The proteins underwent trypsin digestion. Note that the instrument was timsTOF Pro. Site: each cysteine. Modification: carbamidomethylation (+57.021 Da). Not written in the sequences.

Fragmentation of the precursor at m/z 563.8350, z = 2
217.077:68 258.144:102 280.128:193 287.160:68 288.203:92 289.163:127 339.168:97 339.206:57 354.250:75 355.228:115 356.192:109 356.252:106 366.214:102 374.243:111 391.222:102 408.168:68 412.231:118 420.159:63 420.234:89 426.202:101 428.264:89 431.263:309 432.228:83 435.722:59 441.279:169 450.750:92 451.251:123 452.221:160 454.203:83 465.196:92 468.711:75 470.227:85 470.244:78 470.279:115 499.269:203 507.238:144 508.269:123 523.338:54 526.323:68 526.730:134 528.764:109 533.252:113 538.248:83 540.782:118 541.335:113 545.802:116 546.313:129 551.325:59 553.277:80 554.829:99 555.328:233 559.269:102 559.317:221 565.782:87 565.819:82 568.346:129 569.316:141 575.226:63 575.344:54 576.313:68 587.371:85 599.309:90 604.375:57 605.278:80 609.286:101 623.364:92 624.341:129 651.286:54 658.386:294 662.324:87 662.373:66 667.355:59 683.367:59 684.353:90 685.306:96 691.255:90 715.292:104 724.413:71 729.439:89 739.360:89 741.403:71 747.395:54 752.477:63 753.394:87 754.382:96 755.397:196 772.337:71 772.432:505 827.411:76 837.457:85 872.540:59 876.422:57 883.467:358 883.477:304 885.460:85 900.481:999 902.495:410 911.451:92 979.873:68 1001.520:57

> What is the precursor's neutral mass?
It comes to 1125.655 Da, via (m/z − 1.00728) × 2.

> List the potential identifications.
LLQNVQGVGAK (99%)

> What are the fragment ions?
y4 374.243
y5 431.263
y6 559.317
y7 658.386
y8 772.432
y9 900.481
y9^2+ 450.750
b3 355.228
b5 568.346
y3-17 258.144
y8-17 755.397
y9-17 883.467
b5-17 551.325
p-18^2+ 554.829
p-17^2+ 555.328
int. LQN 356.192

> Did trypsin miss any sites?
There are none.

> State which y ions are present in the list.
y4, y5, y6, y7, y8 and y9.

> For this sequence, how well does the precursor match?
The calculated m/z equals 563.8326; accordingly, the error equals +4.3 ppm.

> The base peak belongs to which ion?
m/z 900.481 is assigned as y9, that is, the last 9 residues (QNVQGVGAK), charge 1+.